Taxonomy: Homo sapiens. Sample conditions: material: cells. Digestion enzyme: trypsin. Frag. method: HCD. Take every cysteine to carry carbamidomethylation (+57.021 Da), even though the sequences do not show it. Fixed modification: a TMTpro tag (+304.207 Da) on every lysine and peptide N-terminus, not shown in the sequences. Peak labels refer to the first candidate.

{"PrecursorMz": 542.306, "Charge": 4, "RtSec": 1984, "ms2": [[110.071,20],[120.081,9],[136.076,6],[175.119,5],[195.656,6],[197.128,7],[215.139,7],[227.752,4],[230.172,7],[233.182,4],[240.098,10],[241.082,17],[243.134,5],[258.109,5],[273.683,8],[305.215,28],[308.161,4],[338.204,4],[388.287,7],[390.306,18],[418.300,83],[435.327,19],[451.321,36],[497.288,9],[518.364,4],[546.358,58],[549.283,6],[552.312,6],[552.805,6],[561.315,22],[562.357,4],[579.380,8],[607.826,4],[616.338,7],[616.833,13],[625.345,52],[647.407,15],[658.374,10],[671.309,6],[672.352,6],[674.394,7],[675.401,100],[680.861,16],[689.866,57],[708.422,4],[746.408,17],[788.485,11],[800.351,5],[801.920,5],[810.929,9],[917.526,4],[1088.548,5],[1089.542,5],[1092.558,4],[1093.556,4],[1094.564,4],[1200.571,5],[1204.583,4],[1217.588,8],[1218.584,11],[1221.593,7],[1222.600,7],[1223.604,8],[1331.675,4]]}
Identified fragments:
y1+ +K	451.321
y2+ +Q	579.380
y3+ +E	708.422
y5++ +RE	497.288
y6++ +Q	561.315
y7++ +Q	625.345
y8++ +E	689.866
y9++ +L	746.408
y10++ +E	810.929
b1+ +L	418.300
b2+ +Q	546.358
b3+ +E	675.401
b4+ +L	788.485
b5+ +E	917.526
y2-NH3+	562.357
y6-H2O++	552.312
y6-NH3++	552.805
y7-H2O++	616.338
y7-NH3++	616.833
y8-H2O++	680.861
y10-H2O++	801.920
b3-NH3+	658.374
a1+	390.306
a2+	518.364
a3+	647.407
int(EL-CO)	215.139
int(QE-H2O)	240.098
int(EL)	243.134
int(QE)	258.109
whole tag	305.215
Putative peptide: LQELEQQREEQK (99%)
Calculated mass: 2165.1937 Da
Explained intensity: 72%
Bond coverage: 10 of 11
Measured neutral mass: 2165.195 Da
Stretches of unproven order: R8-E9